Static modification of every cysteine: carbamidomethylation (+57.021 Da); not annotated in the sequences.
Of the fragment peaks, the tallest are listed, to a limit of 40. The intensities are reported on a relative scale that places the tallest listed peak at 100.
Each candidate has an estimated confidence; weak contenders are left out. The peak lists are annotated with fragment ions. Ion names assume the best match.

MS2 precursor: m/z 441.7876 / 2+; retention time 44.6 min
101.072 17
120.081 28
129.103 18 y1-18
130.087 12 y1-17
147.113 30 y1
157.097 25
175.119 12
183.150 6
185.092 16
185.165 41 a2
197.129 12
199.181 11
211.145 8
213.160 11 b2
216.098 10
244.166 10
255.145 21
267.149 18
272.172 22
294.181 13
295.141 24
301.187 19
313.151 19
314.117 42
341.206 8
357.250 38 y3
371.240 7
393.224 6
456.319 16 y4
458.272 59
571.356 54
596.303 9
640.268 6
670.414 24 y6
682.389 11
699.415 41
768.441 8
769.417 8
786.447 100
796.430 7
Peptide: LVVDVPIK
Chance of being right: 0.99
Runners-up: none found
Chemical formula: C42H75N9O11
Calculated monoisotopic mass: 881.5586 Da
Precursor mass error: +2.3 ppm
Explained intensity: 22%
Bonds covered: 4 of 7
Stretches of unproven order: L1-V2, V3-D4, P6-I7

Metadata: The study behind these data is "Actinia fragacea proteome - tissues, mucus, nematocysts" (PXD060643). Organism of origin: Actinia fragacea. Recorded for this sample: extract: SDT buffer protein extract, trypsin digest. Protease: trypsin. Fragmentation by HCD; spectra measured on Q Exactive HF.